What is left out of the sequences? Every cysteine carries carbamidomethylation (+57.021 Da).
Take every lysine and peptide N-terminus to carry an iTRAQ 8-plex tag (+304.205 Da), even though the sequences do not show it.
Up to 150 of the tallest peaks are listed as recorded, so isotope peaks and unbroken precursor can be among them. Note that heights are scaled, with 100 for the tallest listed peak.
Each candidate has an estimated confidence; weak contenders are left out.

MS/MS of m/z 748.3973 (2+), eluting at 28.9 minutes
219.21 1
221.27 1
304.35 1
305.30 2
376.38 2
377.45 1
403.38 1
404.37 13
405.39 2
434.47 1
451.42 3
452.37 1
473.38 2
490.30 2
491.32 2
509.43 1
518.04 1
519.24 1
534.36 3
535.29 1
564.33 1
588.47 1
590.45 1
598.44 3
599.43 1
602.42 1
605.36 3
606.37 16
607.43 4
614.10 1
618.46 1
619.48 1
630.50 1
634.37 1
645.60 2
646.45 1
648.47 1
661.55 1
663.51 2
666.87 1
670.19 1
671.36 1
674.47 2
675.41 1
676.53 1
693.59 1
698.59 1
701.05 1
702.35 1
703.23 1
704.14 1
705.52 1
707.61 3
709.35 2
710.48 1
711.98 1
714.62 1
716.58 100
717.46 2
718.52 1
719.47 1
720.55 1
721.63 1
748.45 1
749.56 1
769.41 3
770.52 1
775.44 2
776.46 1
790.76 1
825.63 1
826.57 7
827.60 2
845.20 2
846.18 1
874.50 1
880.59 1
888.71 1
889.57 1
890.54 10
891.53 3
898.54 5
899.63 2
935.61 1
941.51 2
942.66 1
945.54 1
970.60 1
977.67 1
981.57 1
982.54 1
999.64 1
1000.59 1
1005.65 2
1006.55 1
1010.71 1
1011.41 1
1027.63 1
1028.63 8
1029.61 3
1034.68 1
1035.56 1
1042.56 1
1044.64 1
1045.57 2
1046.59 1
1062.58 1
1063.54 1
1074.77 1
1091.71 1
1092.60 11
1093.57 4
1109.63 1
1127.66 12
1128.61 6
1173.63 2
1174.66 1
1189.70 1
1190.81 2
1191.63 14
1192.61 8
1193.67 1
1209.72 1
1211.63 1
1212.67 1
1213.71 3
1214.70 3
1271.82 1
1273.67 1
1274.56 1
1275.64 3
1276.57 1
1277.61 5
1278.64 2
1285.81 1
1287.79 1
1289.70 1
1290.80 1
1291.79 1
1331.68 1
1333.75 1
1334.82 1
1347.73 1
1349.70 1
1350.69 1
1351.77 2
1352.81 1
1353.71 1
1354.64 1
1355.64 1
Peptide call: VSDYEM[Oxidation]K (near certain, 99%)
Chemical formula: C51[13C]14H106N14[15N]2O21S
Monoisotopic mass: 1494.7850 Da
Precursor error: -3.3 ppm
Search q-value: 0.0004
Measured neutral mass: 1494.780 Da
Order taken from the database: S2-D3
Fragment matches: 376.38 (a1), 404.37 (b1), 405.39 (b1 M+1), 451.42 (y1), 452.37 (y1 M+1), 598.44 (y2), 599.43 (y2 M+1), 606.37 (b3), 607.43 (b3 M+1), 769.41 (b4), 770.52 (b4 M+1), 890.54 (y4), 891.53 (y4 M+1), 898.54 (b5), 899.63 (b5 M+1), 1092.60 (y6), 1093.57 (y6 M+1)

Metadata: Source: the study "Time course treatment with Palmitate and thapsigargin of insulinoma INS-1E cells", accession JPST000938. The sample comes from Rattus rattus. Experimental condition: material: INS-1E insulinoma cells; strain: INS-1E. Proteolysis was carried out with trypsin. Instrument: LTQ Orbitrap Velos (fragmentation by CID). The fragment scans are low resolution (about ±0.5 m/z).